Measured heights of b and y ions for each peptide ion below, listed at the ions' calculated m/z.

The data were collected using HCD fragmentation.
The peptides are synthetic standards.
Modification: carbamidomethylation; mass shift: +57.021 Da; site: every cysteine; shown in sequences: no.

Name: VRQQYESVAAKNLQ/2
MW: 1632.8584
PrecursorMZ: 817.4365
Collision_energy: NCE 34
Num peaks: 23
147.08 347 y1
256.18 67 b2
260.16 185 y2
374.20 55 y3
384.24 78 b3
446.22 144 b7 2+
495.75 53 b8 2+
502.30 165 y4
512.29 85 b4
531.27 78 b9 2+
573.34 106 y5
630.84 74 b11 2+
644.37 55 y6
675.36 82 b5
687.86 841 b12 2+
744.40 283 b13 2+
804.40 273 b6
891.43 327 b7
990.50 478 b8
1061.54 745 b9
1132.57 999 b10
1260.67 428 b11
1374.71 74 b12

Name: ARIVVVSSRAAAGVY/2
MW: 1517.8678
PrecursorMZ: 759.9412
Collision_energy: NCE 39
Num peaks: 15
182.08 999 y1
228.15 607 b2
281.15 111 y2
440.30 104 b4
484.80 274 b9 2+
539.37 306 b5
619.87 198 b13 2+
638.43 435 b6
669.40 132 b14 2+
725.47 139 b7
881.45 387 y9
980.52 471 y10
1079.58 501 y11
1178.65 515 y12
1291.74 551 y13

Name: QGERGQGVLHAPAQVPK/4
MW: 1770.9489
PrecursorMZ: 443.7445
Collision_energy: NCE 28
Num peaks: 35
147.11 140 y1
186.09 42 b2
244.17 992 y2
264.63 5 b5 2+
320.19 684 y6 2+
343.23 163 y3
354.85 72 b10 3+
355.71 81 y7 2+
378.53 7 b11 3+
406.70 51 b8 2+
424.24 220 y8 2+
434.56 36 b13 3+
463.25 44 b9 2+
471.23 145 b4
471.29 38 y4
480.78 148 y9 2+
486.62 51 y14 3+
528.25 479 b5
529.63 56 y15 3+
530.32 45 y10 2+
531.78 103 b10 2+
542.33 175 y5
548.64 178 y16 3+
558.83 180 y11 2+
567.29 49 b11 2+
615.82 8 b12 2+
639.38 999 y6
651.34 168 b13 2+
710.42 287 y7
715.37 56 b14 2+
812.40 44 b8
847.48 77 y8
925.48 95 b9
960.56 8 y9
1133.58 7 b11

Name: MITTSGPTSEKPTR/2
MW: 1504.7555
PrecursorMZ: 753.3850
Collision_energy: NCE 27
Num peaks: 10
245.13 475 b2
346.18 156 b3
373.22 181 y3
631.32 999 y12 2+
687.86 172 y13 2+
915.49 477 y8
972.51 625 y9
1059.54 522 y10
1160.59 346 y11
1261.64 678 y12

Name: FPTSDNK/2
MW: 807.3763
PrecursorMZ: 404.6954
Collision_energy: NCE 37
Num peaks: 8
147.11 426 y1
245.13 166 b2
261.16 999 y2
331.16 216 y6 2+
376.18 261 y3
463.21 538 y4
564.26 815 y5
661.32 197 y6

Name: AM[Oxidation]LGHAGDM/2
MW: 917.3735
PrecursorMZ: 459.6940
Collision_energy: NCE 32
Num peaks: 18
150.06 957 y1
219.08 905 b2
263.63 71 b5 2+
265.09 321 y2
294.12 42 y6 2+
322.11 49 y3
385.17 44 b8 2+
389.19 42 b4
393.14 109 y4
424.18 85 y8 2+
526.24 128 b5
530.20 492 y5
587.22 645 y6
597.28 64 b6
654.30 102 b7
700.31 999 y7
769.33 147 b8
847.34 118 y8

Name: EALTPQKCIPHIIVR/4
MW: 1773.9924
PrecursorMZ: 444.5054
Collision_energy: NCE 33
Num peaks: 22
175.12 165 y1
201.09 18 b2
274.19 61 y2
319.21 105 y5 2+
367.74 292 y6 2+
387.27 313 y3
421.92 13 y10 3+
424.28 13 y7 2+
454.27 999 y11 3+
487.95 264 y12 3+
500.36 427 y4
504.29 101 y8 2+
512.27 15 b5
549.32 10 y14 3+
568.34 315 y9 2+
632.37 73 y10 2+
637.41 169 y5
680.90 131 y11 2+
734.47 794 y6
847.55 118 y7
1007.58 183 y8
1135.68 41 y9

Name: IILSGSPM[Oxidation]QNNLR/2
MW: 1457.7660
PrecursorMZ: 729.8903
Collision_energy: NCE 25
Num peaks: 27
175.12 74 y1
227.18 884 b2
288.20 35 y2
340.26 233 b3
402.25 47 y3
427.29 108 b4
444.72 346 y7 2+
484.31 34 b5
488.24 58 y8 2+
516.29 70 y4
516.75 45 y9 2+
560.26 207 y10 2+
571.34 94 b6
616.81 999 y11 2+
644.35 55 y5
668.40 9 b7
673.35 106 y12 2+
791.38 33 y6
815.43 22 b8
888.44 914 y7
943.49 15 b9
975.47 249 y8
1032.49 519 y9
1119.52 801 y10
1171.58 11 b11
1232.61 680 y11
1284.66 16 b12

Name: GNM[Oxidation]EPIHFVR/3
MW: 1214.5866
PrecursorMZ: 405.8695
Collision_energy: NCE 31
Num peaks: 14
172.07 161 b2
175.12 226 y1
274.19 209 y2
279.66 557 y4 2+
319.11 31 b3
336.20 116 y5 2+
384.73 602 y6 2+
421.26 999 y3
449.25 14 y7 2+
522.77 79 y8 2+
558.31 607 y4
671.40 149 y5
768.45 462 y6
897.49 31 y7